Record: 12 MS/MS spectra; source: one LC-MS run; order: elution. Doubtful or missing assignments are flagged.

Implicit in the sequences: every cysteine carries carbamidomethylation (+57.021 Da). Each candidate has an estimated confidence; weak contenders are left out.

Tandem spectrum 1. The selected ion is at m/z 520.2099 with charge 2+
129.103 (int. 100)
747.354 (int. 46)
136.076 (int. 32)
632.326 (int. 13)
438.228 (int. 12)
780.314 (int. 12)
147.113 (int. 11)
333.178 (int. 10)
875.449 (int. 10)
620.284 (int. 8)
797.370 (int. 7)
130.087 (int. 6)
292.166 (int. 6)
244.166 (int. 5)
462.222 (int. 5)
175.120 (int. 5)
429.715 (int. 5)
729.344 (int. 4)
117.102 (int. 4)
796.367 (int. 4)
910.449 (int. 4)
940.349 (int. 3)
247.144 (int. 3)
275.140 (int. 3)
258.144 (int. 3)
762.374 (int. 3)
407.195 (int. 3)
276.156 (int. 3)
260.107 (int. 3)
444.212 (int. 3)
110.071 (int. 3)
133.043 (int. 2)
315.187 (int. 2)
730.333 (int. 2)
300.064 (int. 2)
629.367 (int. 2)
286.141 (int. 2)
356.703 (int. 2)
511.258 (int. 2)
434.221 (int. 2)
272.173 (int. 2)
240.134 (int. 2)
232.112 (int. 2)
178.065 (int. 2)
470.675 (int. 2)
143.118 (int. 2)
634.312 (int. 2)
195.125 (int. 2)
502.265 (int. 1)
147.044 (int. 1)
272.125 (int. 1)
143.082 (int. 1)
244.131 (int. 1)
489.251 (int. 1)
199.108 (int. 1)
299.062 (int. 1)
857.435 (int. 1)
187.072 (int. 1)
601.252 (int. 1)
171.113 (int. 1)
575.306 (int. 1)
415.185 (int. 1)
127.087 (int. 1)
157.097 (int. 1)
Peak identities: y1 175.12; y3 434.22; y5 620.28; y6 780.31; y7 940.35; y7^2+ 470.68; b2 260.11; a2 232.11; C(cam) immonium 133.04
Top candidate: VCCGECVR
Reliability: medium, 75%
Alternative assignments: none of these (very low, 25%)

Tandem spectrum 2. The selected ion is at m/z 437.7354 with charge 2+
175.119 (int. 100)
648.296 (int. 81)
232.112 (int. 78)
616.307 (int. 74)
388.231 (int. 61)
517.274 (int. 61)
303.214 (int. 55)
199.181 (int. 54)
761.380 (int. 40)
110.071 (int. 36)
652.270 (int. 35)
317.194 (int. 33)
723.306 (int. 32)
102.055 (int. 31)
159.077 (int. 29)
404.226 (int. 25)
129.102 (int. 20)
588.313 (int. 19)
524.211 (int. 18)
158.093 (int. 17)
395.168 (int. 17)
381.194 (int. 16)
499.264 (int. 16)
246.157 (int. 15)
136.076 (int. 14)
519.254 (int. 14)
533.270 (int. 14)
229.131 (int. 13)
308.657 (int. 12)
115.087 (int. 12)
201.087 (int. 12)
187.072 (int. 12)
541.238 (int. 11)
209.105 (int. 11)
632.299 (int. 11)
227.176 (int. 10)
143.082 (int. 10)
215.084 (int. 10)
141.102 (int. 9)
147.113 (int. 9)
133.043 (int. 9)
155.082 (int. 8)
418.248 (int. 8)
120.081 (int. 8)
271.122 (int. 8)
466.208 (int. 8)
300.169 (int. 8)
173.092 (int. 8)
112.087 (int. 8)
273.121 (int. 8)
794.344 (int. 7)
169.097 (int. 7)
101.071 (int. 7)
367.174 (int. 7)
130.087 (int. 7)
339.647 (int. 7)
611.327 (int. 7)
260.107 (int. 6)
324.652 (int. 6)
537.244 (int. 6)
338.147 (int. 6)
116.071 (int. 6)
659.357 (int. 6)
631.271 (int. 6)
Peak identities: y1 175.12; y2 303.21; y4 533.27; y5 648.30; y5^2+ 324.65; y6 761.38; y6^2+ 381.19; b2 227.18; y1-17 158.09; y5-17 631.27; a2 199.18; R-17 immonium 112.09
Top candidate: LLDDDKR
Reliability: fairly high, 95%
Monoisotopic mass: 873.4556 Da
Intensity explained: 31%
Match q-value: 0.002
Residues the ladder does not order: none
Further peaks fit a co-eluting peptide: DAAHEQAAEAAAR (3+), giving b2 187.07; y2 246.16; y3 317.19; y4 388.23; b4 395.17; y5 517.27; b5 524.21; y6 588.31; b6 652.27; b7 723.31; b8 794.34

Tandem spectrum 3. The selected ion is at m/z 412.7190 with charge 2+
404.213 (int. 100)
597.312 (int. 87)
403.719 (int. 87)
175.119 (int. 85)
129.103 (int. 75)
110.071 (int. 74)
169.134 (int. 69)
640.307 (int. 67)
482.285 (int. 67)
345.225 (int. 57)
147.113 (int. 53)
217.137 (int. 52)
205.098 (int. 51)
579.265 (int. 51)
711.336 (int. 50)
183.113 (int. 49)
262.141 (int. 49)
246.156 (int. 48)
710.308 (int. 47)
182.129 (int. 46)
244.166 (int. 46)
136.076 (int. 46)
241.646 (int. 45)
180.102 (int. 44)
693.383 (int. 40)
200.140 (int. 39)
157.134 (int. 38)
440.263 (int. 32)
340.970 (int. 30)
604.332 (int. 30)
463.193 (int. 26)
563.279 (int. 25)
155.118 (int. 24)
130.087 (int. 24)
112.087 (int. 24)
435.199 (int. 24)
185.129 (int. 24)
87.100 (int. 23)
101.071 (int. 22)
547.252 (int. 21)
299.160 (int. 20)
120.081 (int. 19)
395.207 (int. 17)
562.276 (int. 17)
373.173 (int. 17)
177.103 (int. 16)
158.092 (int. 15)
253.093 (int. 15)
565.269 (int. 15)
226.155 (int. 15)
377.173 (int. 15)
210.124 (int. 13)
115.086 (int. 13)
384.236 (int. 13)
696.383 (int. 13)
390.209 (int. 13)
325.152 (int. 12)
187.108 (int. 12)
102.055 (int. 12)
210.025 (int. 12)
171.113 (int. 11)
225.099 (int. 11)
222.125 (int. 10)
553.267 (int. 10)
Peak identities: y1 175.12; y3 390.21; y4 553.27; y5 640.31; y6 711.34; b2 185.13; y1-17 158.09; a2 157.13; a3 244.17; Q immonium 101.07; R-17 immonium 112.09; Y immonium 136.08
Top candidate: LASYSQR
Reliability: fairly high, 85%
Alternative assignments: none of these (very low, 15%)
Monoisotopic mass: 823.4188 Da
Intensity explained: 20%
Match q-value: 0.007
Residues the ladder does not order: S5-Q6

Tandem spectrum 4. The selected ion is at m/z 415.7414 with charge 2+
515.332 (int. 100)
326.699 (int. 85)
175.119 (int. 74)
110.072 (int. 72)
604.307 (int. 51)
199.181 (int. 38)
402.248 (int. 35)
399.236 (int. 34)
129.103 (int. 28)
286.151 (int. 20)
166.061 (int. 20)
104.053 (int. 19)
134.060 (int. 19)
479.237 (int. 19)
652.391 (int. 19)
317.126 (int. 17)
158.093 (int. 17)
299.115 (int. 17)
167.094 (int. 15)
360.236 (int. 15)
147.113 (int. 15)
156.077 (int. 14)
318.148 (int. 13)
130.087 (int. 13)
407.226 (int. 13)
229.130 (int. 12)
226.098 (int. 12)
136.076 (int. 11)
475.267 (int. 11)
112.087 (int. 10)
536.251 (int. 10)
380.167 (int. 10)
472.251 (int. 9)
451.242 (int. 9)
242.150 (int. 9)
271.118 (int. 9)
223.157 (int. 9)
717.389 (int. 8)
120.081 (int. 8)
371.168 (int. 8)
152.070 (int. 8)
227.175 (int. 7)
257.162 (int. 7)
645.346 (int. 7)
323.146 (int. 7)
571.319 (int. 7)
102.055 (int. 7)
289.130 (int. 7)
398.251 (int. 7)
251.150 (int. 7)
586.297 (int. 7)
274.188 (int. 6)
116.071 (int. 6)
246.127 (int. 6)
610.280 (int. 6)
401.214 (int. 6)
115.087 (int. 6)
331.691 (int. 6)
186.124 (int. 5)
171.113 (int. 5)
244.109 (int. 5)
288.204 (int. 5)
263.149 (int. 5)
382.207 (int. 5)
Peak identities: y1 175.12; y3 360.24; y4 475.27; y5 604.31; y6 717.39; b2 227.18; y1-17 158.09; y4-18^2+ 229.13; y5-18 586.30; a2 199.18; precursor-17^2+ 407.23; E immonium 102.06; R-17 immonium 112.09
Top candidate: LIEDGKR
Reliability: fairly high, 90%
Monoisotopic mass: 829.4658 Da
Intensity explained: 25%
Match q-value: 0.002
Residues the ladder does not order: G5-K6

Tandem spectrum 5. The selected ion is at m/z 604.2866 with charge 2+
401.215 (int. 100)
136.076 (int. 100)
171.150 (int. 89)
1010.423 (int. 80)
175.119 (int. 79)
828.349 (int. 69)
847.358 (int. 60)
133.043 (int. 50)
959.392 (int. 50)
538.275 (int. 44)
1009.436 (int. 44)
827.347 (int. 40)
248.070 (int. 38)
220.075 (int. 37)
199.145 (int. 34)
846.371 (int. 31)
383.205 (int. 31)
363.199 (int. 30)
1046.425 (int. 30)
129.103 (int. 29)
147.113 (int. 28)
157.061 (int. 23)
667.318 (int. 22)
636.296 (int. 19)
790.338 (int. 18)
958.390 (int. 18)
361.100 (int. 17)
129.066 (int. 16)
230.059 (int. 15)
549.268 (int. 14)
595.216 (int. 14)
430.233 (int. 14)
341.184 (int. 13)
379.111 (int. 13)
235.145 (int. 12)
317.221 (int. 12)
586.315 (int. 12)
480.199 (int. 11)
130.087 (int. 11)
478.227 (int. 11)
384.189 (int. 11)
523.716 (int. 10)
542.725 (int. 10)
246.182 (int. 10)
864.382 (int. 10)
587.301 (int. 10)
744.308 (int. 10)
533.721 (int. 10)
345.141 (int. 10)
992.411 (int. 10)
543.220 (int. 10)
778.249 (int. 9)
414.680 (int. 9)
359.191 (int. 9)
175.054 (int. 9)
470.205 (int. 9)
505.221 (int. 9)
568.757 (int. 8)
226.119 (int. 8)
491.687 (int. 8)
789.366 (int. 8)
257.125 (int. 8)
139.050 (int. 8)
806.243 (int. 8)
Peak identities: none made
Top candidate: not identified

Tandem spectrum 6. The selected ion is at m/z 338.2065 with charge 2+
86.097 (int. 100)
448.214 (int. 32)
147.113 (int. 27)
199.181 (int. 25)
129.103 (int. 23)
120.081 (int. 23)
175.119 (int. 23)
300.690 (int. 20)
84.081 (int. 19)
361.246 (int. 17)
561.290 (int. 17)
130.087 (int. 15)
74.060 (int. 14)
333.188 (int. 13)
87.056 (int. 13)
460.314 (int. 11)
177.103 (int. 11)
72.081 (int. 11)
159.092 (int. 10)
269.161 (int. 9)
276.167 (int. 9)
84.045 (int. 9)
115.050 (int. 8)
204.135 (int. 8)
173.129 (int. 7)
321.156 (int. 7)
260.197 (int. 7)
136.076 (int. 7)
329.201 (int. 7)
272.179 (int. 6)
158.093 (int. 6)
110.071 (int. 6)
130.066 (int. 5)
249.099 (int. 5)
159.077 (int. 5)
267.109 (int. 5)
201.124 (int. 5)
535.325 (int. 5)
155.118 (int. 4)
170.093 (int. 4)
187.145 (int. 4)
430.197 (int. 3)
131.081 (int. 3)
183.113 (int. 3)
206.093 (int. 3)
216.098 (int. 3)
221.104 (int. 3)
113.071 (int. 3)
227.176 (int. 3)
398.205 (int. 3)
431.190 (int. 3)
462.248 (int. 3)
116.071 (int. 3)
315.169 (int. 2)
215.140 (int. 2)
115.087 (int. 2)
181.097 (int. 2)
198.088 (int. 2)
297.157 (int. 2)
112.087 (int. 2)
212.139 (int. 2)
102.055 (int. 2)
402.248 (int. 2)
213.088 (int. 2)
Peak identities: y1 147.11; y2 260.20; y3 361.25; y4 460.31; b2 115.05; b3 216.10; b4 315.17; y1-18 129.10; y1-17 130.09; y5-18^2+ 272.18; y6-18^2+ 300.69; b3-18 198.09; b4-18 297.16; b5-18 398.21; a2 87.06; precursor-18^2+ 329.20; internal GT-28 131.08; internal GT 159.08; internal TV-28 173.13; internal TV-18 183.11; internal TL-28 187.15; internal TV 201.12; internal TL 215.14; V immonium 72.08; T immonium 74.06; K-17 immonium 84.08; L/I immonium 86.10
Top candidate: GGTVTLK
Reliability: medium, 75%
Alternative assignments: none of these (very low, 25%)

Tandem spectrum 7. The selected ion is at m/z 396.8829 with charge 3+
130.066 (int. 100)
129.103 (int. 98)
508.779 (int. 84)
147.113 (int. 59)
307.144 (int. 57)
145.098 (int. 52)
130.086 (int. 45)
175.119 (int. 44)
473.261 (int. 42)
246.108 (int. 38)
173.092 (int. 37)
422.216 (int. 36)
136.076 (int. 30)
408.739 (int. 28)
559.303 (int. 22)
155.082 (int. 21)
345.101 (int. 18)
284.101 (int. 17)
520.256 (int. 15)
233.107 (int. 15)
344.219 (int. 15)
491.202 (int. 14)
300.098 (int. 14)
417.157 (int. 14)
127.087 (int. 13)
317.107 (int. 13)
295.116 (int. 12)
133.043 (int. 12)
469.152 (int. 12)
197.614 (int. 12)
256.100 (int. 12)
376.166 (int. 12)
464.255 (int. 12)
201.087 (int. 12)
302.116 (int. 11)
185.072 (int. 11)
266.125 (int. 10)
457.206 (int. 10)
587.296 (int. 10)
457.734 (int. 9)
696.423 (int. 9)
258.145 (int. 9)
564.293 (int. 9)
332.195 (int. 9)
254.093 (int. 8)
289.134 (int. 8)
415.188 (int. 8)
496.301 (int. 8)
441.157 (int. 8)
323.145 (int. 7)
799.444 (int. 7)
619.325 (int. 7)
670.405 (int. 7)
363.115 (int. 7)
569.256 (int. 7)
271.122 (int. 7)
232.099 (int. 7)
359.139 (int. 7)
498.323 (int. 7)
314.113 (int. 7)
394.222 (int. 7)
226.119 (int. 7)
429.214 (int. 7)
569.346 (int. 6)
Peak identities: y1 175.12; y6^2+ 344.22; y7^2+ 408.74; y8^2+ 473.26; y9^2+ 508.78; y10^2+ 559.30; b2 173.09; y6-17 670.41; y7-17 799.44; y8-18^2+ 464.26; b2-18 155.08; b3-18 226.12; a2 145.10
Top candidate: ATAEETAALRR
Reliability: high, 98%
Monoisotopic mass: 1187.6258 Da
Intensity explained: 30%
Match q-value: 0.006
Residues the ladder does not order: T6-R10

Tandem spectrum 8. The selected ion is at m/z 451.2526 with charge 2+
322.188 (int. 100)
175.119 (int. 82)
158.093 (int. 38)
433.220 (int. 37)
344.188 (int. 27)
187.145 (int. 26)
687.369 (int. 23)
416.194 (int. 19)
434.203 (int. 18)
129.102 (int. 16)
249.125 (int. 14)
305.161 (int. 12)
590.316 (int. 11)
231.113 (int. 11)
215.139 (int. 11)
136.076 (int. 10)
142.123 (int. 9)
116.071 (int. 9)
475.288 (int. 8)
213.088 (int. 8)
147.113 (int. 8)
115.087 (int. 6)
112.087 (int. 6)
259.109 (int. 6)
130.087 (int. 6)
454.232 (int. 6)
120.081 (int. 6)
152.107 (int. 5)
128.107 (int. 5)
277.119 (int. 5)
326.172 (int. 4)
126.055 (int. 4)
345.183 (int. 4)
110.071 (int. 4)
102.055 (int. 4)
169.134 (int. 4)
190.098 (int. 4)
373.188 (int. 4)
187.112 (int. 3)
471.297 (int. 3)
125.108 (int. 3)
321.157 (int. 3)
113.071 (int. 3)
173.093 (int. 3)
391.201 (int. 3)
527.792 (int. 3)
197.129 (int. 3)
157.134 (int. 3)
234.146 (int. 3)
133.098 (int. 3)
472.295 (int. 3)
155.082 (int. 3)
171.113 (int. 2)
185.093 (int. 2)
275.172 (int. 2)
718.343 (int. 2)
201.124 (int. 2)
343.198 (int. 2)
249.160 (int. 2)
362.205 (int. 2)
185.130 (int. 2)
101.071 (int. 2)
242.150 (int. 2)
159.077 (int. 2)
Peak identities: y1 147.11; y2 234.15; y3 362.21; y4 475.29; y5 590.32; y6 687.37; y6^2+ 344.19; b2 215.14; y1-18 129.10; y1-17 130.09; b2-18 197.13; a2 187.15; internal PDL 326.17; internal PDLQ 454.23; Q immonium 101.07
Top candidate: LTPDLQSK
Reliability: fairly high, 95%
Monoisotopic mass: 900.4916 Da
Intensity explained: 24%
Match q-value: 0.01
Residues the ladder does not order: L1-T2

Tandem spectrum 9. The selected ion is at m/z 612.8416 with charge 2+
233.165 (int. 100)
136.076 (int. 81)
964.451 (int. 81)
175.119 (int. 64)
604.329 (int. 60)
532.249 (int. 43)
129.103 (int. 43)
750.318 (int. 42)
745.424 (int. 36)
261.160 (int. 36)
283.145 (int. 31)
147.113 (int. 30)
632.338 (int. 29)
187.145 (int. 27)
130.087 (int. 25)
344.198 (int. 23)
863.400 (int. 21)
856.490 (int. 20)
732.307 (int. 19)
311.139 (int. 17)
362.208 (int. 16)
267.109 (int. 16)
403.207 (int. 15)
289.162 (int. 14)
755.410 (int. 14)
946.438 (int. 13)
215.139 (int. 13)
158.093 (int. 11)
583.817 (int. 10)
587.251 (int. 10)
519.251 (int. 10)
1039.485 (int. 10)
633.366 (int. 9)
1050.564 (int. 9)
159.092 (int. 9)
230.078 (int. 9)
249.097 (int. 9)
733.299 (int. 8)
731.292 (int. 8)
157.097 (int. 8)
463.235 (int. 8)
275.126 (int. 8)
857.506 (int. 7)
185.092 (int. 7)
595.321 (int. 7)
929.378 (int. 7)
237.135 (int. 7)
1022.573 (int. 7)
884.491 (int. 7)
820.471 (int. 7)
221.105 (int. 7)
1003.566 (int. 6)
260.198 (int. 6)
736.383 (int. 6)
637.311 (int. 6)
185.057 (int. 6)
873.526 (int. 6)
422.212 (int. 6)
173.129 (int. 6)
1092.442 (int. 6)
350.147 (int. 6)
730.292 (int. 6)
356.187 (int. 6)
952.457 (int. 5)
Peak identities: none made
Top candidate: not identified

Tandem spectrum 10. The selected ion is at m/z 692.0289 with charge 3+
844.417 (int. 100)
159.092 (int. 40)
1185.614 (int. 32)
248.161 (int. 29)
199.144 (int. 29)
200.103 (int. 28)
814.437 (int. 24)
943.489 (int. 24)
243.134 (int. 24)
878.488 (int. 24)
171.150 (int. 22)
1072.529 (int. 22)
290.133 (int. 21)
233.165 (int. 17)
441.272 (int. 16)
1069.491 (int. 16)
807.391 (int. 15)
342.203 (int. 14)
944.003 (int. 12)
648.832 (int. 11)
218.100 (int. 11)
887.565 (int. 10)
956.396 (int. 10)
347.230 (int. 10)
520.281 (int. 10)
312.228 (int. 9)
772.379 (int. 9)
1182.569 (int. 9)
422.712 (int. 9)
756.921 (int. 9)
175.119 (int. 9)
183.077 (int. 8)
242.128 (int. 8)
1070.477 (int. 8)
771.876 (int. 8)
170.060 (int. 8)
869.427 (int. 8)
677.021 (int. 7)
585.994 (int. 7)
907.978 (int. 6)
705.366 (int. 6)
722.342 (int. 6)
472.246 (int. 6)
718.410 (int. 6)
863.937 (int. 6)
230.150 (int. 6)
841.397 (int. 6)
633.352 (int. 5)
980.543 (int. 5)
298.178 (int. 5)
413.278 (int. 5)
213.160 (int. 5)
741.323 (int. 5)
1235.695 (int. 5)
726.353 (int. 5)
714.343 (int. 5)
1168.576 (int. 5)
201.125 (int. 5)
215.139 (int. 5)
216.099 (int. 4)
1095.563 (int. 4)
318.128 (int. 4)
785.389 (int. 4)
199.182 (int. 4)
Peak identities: none made
Top candidate: unidentified
Several fragments fit a peptide of similar m/z: VVLEVPNEESLR (2+), giving y1 175.12; b2 199.14; b3 312.23; b4 441.27; y7 844.42; y8 943.49; y9 1072.53; y10 1185.61

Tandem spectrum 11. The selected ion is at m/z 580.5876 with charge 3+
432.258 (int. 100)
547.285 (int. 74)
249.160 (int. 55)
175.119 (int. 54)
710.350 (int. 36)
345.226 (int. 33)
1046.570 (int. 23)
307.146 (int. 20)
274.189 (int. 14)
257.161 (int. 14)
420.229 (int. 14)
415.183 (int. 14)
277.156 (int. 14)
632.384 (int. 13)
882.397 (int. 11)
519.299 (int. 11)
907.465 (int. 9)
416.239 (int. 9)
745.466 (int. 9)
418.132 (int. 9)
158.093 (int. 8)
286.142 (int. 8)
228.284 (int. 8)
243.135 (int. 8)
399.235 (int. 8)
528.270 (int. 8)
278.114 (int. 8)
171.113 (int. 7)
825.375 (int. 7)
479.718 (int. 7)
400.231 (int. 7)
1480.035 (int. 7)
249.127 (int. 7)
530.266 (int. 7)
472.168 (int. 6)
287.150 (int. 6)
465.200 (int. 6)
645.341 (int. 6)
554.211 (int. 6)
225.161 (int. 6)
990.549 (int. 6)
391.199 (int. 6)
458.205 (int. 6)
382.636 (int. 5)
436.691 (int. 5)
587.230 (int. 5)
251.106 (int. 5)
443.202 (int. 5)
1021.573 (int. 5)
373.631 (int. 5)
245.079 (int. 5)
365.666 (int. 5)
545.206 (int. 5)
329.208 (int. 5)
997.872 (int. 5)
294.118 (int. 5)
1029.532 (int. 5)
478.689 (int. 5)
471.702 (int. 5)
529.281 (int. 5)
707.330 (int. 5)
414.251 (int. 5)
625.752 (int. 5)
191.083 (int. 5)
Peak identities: none made
Top candidate: unassigned
Several fragments fit a peptide of similar m/z: IGDELIVLCK (2+), giving b2 171.11; b3 286.14; y2 307.15; b4 415.18; y3 420.23; y4 519.30; b5 528.27; y5 632.38; y6 745.47

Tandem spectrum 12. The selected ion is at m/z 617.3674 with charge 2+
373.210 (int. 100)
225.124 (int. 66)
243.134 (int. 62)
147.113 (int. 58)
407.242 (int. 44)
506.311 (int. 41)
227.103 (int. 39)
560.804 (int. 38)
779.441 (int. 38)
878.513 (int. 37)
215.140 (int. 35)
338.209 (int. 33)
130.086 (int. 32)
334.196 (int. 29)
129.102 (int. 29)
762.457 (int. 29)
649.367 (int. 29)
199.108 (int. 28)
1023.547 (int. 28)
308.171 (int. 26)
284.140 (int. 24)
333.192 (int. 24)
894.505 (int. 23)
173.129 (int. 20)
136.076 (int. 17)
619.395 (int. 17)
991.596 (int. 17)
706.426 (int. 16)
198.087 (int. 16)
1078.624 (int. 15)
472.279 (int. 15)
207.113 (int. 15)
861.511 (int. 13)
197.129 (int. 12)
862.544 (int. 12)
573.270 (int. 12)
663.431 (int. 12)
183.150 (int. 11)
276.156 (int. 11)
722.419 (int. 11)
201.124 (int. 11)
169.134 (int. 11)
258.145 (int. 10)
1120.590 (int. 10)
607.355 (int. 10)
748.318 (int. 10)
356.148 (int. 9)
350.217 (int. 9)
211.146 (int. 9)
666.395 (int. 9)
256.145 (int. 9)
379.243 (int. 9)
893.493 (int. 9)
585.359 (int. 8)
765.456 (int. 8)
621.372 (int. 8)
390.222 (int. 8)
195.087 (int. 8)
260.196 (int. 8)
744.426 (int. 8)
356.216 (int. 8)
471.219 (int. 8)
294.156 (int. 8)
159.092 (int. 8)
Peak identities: y1 147.11; y5 621.37; y7 779.44; y7^2+ 390.22; y8 878.51; y9 991.60; b2 243.13; b3 356.22; y1-18 129.10; y1-17 130.09; b2-18 225.12; b3-18 338.21; a2 215.14; internal VSA 258.15
Top candidate: LELVSAAKKM[+15.9949]K
Reliability: low, 60%
Alternative assignments: none of these (low, 40%)

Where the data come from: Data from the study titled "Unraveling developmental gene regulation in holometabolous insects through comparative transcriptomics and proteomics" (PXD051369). Sample organism: Bombyx mori. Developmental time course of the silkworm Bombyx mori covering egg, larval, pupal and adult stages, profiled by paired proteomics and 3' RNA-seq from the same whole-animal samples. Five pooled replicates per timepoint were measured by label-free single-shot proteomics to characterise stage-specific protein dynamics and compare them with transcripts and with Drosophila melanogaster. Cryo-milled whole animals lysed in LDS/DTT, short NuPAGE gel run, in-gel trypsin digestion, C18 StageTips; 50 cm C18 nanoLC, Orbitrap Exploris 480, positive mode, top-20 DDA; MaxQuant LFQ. Recorded for this sample: material: whole animal; time: pupa, day 3 post-pupation; stage: pupa. Digestion enzyme: trypsin. The instrument was Orbitrap Exploris 480, and the fragmentation method was HCD.